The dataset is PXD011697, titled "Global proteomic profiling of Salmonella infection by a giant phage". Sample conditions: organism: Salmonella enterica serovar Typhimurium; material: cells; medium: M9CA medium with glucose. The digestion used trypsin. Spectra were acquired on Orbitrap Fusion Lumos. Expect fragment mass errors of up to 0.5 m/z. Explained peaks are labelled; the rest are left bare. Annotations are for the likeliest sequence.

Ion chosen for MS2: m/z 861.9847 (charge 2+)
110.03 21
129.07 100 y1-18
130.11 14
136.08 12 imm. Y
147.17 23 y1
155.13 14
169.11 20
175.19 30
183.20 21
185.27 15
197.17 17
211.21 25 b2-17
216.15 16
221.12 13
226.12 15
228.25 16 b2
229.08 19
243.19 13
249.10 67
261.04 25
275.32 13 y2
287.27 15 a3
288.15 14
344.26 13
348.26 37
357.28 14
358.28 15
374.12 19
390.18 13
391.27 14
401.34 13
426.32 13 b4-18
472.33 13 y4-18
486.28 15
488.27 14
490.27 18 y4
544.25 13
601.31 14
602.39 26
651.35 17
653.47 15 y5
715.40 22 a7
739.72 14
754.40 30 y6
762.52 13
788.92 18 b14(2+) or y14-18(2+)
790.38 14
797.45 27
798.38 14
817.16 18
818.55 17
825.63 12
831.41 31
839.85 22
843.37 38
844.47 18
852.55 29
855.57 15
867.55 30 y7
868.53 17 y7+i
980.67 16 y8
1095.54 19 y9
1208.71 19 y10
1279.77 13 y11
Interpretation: KVSQ[+0.9840]ALDILTYTNKK - 0.80